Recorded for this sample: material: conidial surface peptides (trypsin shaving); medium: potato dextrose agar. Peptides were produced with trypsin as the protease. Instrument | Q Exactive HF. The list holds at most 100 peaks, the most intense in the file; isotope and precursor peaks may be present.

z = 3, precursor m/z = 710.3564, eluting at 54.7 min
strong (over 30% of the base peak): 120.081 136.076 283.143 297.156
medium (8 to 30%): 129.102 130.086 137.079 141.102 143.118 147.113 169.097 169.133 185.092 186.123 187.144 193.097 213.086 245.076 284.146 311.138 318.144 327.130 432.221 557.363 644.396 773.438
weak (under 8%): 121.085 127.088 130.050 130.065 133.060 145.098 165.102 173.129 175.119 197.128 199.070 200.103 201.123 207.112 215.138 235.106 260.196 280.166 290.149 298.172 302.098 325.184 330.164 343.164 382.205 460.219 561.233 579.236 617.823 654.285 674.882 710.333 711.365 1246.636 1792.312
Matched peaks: 147.113 is y1 +K | 260.196 is y2 +I | 187.144 is y3 2+ +L | 557.363 is y5 +PS | 644.396 is y6 +S | 773.438 is y7 +E | 1246.636 is y11 | 311.138 is b2 +FY | 129.102 is y1-H2O | 130.086 is y1-NH3 | 283.143 is a2 | 141.102 is int. PA-CO | 169.097 is int. PA | 173.129 is int. SL-CO | 185.092 is int. SP | 200.103 is int. AQ | 201.123 is int. SL | 213.086 is int. PD | 297.156 is int. PAQ | 327.130 is int. PDN | 460.219 is int. PAQY | 120.081 is Imm-F | 136.076 is Imm-Y | 121.085 is Imm-F isotope | 137.079 is Imm-Y isotope | 284.146 is a2 isotope
Sequence: FYIPAQYPDNFESPSLIK [high, 90%]
Modifications: none
Precursor mass error: -2.0 ppm
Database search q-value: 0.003